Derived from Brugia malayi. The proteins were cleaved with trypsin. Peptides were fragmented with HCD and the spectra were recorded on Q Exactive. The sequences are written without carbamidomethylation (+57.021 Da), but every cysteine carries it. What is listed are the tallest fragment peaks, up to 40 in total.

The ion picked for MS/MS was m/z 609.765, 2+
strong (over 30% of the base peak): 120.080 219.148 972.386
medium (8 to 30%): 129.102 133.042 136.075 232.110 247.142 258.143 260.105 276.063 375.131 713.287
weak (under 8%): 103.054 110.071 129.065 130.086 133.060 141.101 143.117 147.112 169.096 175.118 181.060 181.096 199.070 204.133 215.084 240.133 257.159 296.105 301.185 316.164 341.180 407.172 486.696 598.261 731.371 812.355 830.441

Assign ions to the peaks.
120.080 (Imm-F), 129.102 (y1-H2O), 130.086 (y1-NH3), 133.042 (Imm-C(cam)), 136.075 (Imm-Y), 147.112 (y1), 219.148 (a2), 232.110 (int. VC-CO), 247.142 (b2), 257.159 (y2-H2O), 258.143 (y2-NH3), 260.105 (int. VC), 276.063 (int. DC), 375.131 (int. CVD), 407.172 (b3), 486.696 (y7²⁺), 598.261 (y4), 713.287 (y5), 812.355 (y6), 972.386 (y7)

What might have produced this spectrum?
FVCVDCYQK 0.99

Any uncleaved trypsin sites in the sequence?
None were missed.

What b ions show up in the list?
b2 and b3.

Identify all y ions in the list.
y1, y4, y5, y6 and y7.